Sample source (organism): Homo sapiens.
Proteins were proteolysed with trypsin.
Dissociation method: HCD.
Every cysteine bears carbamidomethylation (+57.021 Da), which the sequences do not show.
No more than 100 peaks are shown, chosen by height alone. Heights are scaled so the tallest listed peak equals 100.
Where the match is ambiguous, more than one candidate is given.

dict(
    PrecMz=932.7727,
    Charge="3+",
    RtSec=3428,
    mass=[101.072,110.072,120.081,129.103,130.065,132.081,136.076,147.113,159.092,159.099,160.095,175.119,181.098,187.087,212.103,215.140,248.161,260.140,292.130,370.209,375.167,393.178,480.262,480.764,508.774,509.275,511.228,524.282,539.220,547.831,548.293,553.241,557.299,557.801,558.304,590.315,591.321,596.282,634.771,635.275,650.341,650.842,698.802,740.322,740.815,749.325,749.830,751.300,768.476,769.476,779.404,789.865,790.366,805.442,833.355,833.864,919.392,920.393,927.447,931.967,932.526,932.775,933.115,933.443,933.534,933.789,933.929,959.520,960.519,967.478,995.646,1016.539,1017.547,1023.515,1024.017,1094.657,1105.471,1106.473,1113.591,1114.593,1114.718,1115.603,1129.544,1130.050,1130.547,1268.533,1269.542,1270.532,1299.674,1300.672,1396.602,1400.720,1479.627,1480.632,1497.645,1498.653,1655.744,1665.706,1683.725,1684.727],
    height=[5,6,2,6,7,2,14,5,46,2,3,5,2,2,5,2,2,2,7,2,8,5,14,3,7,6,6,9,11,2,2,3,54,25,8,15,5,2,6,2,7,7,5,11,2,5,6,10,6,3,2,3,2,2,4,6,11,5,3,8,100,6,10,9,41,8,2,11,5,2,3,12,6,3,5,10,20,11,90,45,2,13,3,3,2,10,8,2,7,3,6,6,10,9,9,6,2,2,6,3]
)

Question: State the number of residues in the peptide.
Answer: 26 residues in total.

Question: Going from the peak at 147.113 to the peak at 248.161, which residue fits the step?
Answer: Gap 101.048: threonine (T), residue mass 101.048.

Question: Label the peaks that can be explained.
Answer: {"147.11": "y1", "248.16": "y2", "590.32": "y6", "805.44": "y8", "959.52": "y10", "480.26": "y10++", "1016.54": "y11", "508.77": "y11++", "1113.59": "y12", "557.30": "y12++", "1299.67": "y13", "650.34": "y13++", "1400.72": "y14", "1023.52": "y19++", "1129.54": "y21++", "539.22": "b5", "751.30": "b7", "919.39": "b9", "1105.47": "b10", "553.24": "b10++", "1268.53": "b11", "634.77": "b11++", "1396.60": "b12", "698.80": "b12++", "1497.65": "b13", "749.33": "b13++", "1683.73": "b14", "129.10": "y1-H2O", "159.09": "y3-H2O++", "548.29": "y12-H2O++", "1479.63": "b13-H2O", "740.32": "b13-H2O++", "1665.71": "b14-H2O", "833.36": "b14-H2O++", "511.23": "a5", "932.78": "precursor+++", "212.10": "internal GPG", "292.13": "internal YQ", "370.21": "internal PGSK", "375.17": "internal YQT-H2O", "393.18": "internal YQT", "524.28": "internal PGPGSK", "101.07": "Q immonium", "110.07": "H immonium", "136.08": "Y immonium", "480.76": "y10++ M+1", "509.28": "y11++ M+1", "557.80": "y12++ M+1", "558.30": "y12++ M+2", "591.32": "y6 M+1", "635.28": "b11++ M+1", "650.84": "y13++ M+1", "749.83": "b13++ M+1", "833.86": "b14-H2O++ M+1", "920.39": "b9 M+1", "933.12": "precursor+++ M+1", "933.44": "precursor+++ M+2", "960.52": "y10 M+1", "1017.55": "y11 M+1", "1024.02": "y19++ M+1", "1106.47": "b10 M+1", "1114.59": "y12 M+1", "1115.60": "y12 M+2", "1130.05": "y21++ M+1", "1130.55": "y21++ M+2", "1269.54": "b11 M+1", "1300.67": "y13 M+1", "1480.63": "b13-H2O M+1", "1498.65": "b13 M+1", "1684.73": "b14 M+1"}

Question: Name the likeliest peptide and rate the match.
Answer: DASQHPDPAWYQTWPGPGSKPSASTK
Match confidence: 0.99

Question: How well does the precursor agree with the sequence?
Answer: The calculated value is m/z 932.7719, and the resulting error is +0.8 ppm.